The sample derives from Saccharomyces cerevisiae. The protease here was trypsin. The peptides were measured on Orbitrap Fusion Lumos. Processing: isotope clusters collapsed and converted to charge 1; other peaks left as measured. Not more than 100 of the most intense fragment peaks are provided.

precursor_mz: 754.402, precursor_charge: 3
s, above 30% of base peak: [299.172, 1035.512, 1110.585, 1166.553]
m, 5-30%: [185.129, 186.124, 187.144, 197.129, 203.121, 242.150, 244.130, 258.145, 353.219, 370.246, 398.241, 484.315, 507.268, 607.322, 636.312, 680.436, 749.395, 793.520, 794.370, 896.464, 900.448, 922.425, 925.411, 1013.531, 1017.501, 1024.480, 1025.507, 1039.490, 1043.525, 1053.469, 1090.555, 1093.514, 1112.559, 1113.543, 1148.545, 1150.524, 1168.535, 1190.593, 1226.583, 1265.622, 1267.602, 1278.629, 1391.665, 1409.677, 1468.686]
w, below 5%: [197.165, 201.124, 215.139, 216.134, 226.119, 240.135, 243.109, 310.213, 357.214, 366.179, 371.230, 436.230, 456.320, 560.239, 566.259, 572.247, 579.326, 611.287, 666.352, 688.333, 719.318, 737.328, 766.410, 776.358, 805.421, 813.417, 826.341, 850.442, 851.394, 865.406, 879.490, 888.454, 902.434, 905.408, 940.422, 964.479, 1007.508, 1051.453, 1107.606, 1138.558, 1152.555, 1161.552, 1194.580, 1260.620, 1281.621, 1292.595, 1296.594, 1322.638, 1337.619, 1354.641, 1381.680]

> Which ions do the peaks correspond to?
436.23 y(3)+; 507.27 y(4)+; 636.31 y(5)+; 749.40 y(6)+; 896.46 y(7)+; 1025.51 y(8)+; 1226.58 y(10)+; 1354.64 y(11)+; 1468.69 y(12)+; 258.15 b(2)+; 371.23 b(3)+; 484.32 b(4)+; 680.44 b(6)+; 793.52 b(7)+; 1337.62 y(11)-NH3+; 240.14 b(2)-H2O+; 353.22 b(3)-H2O+; 456.32 a(4)+; 310.21 int. IPV

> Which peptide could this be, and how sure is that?
KELIPVINQNSEFLEANFR
Reliability: almost certain, 99%

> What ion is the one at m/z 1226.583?
The peak at m/z 1226.583 is the ion y(10)+, which here means the last 10 residues (NSEFLEANFR), charge 1+.

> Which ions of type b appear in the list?
b2, b3, b4, b6 and b7.